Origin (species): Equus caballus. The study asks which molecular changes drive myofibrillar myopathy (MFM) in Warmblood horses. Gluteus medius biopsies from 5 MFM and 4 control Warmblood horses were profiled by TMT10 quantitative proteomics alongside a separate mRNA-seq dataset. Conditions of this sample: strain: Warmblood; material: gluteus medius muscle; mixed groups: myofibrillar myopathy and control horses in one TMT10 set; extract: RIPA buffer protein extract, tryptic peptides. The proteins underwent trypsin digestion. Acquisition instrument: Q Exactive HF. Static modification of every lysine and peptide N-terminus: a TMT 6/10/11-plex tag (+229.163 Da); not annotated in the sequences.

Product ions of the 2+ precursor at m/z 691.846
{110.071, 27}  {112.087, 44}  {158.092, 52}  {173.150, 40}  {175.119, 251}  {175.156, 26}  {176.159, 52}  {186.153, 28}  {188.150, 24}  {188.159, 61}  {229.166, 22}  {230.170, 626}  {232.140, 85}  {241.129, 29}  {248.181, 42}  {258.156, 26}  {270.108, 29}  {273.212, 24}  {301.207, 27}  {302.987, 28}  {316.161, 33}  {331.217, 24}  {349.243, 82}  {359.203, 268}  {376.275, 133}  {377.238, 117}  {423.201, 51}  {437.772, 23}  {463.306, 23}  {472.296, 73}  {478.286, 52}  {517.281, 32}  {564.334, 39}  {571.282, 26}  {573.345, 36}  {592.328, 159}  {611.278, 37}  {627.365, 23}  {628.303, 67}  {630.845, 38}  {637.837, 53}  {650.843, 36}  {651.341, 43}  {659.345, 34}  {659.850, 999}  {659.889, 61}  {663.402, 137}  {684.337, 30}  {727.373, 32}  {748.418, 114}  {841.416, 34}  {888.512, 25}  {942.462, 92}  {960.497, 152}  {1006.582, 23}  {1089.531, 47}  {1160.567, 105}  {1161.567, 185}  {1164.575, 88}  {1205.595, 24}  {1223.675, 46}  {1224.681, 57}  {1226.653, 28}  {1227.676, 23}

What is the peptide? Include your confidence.
#1 FTNVGPDTM[Oxidation]R, probability 99%

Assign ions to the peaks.
imm(R-17) 112.09 | y1-17 158.09 | y1 175.12 | tag ion 230.17 | y2-64 258.16 | a1 349.24 | y3-64 359.20 | b1 377.24 | y3 423.20 | b2 478.29 | a3 564.33 | y5-64 571.28 | b3 592.33 | y6-64 628.30 | parent-64(2+) 659.85 | y7-64 727.37 | b5 748.42 | y8-64 841.42 | y9-64 942.46 | b7 960.50

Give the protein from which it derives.
Fibronectin (FN1, Q28377), residues 1366 to 1375.